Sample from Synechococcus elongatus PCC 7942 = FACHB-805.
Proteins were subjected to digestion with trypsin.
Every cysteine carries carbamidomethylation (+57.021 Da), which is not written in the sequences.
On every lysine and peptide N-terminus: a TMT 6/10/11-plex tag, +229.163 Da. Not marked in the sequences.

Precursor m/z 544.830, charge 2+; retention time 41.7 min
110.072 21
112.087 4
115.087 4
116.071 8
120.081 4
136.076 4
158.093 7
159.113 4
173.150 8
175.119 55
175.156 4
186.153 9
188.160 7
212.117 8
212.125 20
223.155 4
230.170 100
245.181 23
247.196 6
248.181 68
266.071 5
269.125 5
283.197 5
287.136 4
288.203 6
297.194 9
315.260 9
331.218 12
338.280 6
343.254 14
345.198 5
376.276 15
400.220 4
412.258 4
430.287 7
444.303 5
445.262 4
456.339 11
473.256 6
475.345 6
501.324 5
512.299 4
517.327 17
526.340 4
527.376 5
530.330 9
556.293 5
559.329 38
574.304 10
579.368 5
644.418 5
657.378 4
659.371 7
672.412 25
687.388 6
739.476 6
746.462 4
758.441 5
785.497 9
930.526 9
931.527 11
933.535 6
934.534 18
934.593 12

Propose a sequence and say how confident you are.
TVEILER
Est. probability: 99%

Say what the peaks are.
112.09 → imm(R-NH3)
158.09 → y(1)-NH3
175.12 → y(1)
230.17 → cleaved tag
287.14 → y(2)-NH3
331.22 → b(1)
400.22 → y(3)-NH3
430.29 → b(2)
530.33 → y(4)
559.33 → b(3)
644.42 → a(4)
659.37 → y(5)
672.41 → b(4)
758.44 → y(6)
785.50 → b(5)

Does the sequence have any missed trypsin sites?
None were missed.

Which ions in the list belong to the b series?
b1, b2, b3, b4 and b5.

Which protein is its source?
Gamma-glutamyl phosphate reductase (proA, Q31KZ6), residues 79 to 85; number of other genes with the same peptide: 1.